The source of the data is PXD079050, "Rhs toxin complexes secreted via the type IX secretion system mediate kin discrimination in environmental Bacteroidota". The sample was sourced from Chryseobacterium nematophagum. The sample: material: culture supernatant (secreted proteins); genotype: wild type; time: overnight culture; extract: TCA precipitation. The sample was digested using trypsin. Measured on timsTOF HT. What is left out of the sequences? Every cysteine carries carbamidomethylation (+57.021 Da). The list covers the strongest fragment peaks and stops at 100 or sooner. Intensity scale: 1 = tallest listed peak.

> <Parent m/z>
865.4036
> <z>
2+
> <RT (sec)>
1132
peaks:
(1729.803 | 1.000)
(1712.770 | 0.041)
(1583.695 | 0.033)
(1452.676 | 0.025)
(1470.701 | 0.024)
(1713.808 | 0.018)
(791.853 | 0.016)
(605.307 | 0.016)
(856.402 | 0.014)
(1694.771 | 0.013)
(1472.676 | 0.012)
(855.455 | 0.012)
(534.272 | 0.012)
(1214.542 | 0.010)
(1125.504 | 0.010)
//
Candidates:
- MQQKEDDHLAQMQK (prob. 0.90)
Modifications: none; Elemental formula: C70H116N22O25S2; Monoisotopic mass: 1728.7923 Da; Bond coverage: 6 of 13; Order not shown by the fragments: M1-Q2, Q3-K4, E5-D7, H8-L9, Q11-Q13
Peak assignments: 534.272 -> y4, 605.307 -> y5, 855.455 -> y7, 856.402 -> precursor-H2O(2+), 1125.504 -> b9, 1214.542 -> y10, 1452.676 -> y12-H2O, 1470.701 -> y12, 1583.695 -> b13, 1729.803 -> precursor